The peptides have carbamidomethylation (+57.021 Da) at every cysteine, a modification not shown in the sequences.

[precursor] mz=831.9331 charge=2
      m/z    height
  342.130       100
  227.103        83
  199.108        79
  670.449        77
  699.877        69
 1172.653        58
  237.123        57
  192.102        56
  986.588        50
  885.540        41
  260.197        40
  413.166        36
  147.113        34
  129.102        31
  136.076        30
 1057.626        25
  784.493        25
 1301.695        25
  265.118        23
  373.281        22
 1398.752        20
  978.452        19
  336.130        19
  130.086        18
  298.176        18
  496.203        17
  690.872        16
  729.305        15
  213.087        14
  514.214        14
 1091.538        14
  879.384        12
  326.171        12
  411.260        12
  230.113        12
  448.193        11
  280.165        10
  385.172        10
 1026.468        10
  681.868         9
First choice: YTPEDATTNPSLILK (almost certain)
Modified residues: none | Formula: C74H119N17O26 | Calculated monoisotopic mass: 1661.8512 Da | Precursor error: +0.3 ppm | Explained intensity: 81% | Bonds covered: 11 of 14 | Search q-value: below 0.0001 | Source protein: Transaldolase (tal, B6ERE2) | Organism: Aliivibrio salmonicida | Observed mass: 1661.852 Da | Residues whose order the peaks leave open: Y1-T2, P10-L12
Annotation: 129.102 y1-H2O | 130.086 y1-NH3 | 136.076 immonium Y | 147.113 y1 | 199.108 internal TP | 227.103 internal PE | 237.123 a2 | 260.197 y2 | 265.118 b2 | 280.165 internal PSL-H2O | 298.176 internal PSL | 342.130 internal PED | 373.281 y3 | 411.260 internal PSLI | 413.166 internal PEDA | 514.214 internal PEDAT | 670.449 y6 | 690.872 y13-H2O++ | 699.877 y13++ | 784.493 y7 | 885.540 y8 | 986.588 y9 | 1057.626 y10 | 1172.653 y11 | 1301.695 y12 | 1398.752 y13

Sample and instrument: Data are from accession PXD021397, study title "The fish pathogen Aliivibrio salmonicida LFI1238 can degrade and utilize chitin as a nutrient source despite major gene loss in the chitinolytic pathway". The material is from Aliivibrio salmonicida LFI1238. For digestion, trypsin was used. Peptides were fragmented with HCD and the spectra were recorded on Q Exactive.